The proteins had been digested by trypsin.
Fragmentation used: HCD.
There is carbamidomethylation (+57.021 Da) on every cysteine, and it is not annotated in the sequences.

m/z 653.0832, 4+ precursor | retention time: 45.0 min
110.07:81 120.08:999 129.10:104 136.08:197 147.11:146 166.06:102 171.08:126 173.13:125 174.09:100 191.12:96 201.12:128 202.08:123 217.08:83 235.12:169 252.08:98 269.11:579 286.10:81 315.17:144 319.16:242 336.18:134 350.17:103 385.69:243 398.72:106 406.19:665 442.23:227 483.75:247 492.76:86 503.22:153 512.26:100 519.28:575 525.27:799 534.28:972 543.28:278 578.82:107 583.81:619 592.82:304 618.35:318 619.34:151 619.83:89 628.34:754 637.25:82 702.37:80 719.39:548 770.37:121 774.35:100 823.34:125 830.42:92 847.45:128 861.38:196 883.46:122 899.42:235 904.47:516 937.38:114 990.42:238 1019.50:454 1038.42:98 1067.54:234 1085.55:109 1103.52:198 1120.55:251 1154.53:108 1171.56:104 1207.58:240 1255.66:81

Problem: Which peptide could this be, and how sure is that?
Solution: MHPHPVALTTVAFSTDGQTVLSGDK (99%)

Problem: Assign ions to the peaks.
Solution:
m/z 147.11: y1
m/z 319.16: y3
m/z 406.19: y4
m/z 519.28: y5
m/z 618.35: y6
m/z 719.39: y7
m/z 847.45: y8
m/z 904.47: y9
m/z 1019.50: y10
m/z 1120.55: y11
m/z 1207.58: y12
m/z 269.11: b2
m/z 503.22: b4
m/z 350.17: b6²⁺
m/z 770.37: b7
m/z 385.69: b7²⁺
m/z 883.46: b8
m/z 442.23: b8²⁺
m/z 492.76: b9²⁺
m/z 1085.55: b10
m/z 543.28: b10²⁺
m/z 592.82: b11²⁺
m/z 1255.66: b12
m/z 628.34: b12²⁺
m/z 129.10: y1-H2O
m/z 702.37: y7-NH3
m/z 830.42: y8-NH3
m/z 1103.52: y11-NH3
m/z 483.75: b9-H2O²⁺
m/z 1067.54: b10-H2O
m/z 534.28: b10-H2O²⁺
m/z 583.81: b11-H2O²⁺
m/z 173.13: int(TV-CO)
m/z 201.12: int(TV)
m/z 217.08: int(TD)
m/z 235.12: int(HP)
m/z 110.07: imm. H
m/z 120.08: imm. F

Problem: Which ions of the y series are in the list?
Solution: y1, y3, y4, y5, y6, y7, y8, y9, y10, y11 and y12.